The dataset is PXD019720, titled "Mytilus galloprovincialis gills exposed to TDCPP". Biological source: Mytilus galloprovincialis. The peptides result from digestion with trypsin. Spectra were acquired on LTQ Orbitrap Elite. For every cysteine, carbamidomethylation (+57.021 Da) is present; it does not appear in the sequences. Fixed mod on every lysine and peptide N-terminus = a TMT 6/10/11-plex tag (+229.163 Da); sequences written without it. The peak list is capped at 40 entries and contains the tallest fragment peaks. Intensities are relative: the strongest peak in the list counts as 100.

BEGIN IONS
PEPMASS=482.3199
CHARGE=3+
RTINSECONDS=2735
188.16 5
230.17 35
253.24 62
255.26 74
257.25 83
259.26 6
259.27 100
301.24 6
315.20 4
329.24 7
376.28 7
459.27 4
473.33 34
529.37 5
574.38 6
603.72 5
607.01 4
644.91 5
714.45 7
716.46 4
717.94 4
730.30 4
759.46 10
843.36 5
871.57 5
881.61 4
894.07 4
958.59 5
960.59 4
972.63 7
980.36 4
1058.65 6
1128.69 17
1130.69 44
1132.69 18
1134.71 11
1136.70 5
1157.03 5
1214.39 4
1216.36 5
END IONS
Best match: VKGQTPK (high)
PTMs: only the fixed ones | Calculated mass: 1443.9382 Da | Precursor mass error: -0.2 ppm | Intensity explained: 19% | Bonds covered: 5 of 6 | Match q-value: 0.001 | Precursor neutral mass: 1443.938 Da
Matched peaks: 230.17 -> whole tag, 301.24 -> a1, 329.24 -> b1, 376.28 -> y1, 473.33 -> y2, 574.38 -> y3, 759.46 -> y5, 871.57 -> b4, 972.63 -> b5